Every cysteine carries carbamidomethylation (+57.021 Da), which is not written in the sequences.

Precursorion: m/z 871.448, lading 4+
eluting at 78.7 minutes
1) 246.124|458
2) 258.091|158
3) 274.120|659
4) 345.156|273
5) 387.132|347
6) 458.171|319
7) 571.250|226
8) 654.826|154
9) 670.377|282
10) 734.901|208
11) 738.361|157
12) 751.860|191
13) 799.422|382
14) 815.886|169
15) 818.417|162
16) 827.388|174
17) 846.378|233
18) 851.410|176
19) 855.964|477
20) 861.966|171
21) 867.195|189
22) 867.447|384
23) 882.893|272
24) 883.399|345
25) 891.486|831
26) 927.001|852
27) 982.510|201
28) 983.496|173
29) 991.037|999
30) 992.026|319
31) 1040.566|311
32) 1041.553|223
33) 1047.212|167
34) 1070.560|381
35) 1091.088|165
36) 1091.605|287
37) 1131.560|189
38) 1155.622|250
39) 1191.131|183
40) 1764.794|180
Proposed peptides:
#1 SWAEDEKQKAETVQAALEEAQRAQGIAQGAIR 0.90
Modified residues: none | Formula: C147H240N46O52 | Intensity explained: 67% | Protein match: Laminin subunit beta-2 (LAMB2, P55268)
Assigned peaks: 991.037 y19++ | 927.001 y18++ | 891.486 y17++ | 274.120 b2 | 855.964 y16++ | 246.124 a2 | 867.447 p-NH3++++ isotope | 799.422 y15++ | 1070.560 y30+++ | 1040.566 y20++ | 670.377 y13++ | 345.156 b3 | 1155.622 y22++ | 846.378 b7 | 734.901 y14++ | 982.510 y19-NH3++ | 751.860 b13++ | 867.195 p-NH3++++ | 1191.131 y23++ | 851.410 b15++ | 815.886 b14++ | 1091.088 y21++

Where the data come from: Sampled organism(s): Homo sapiens. Protein digestion was performed with trypsin. Fragmentation method: HCD.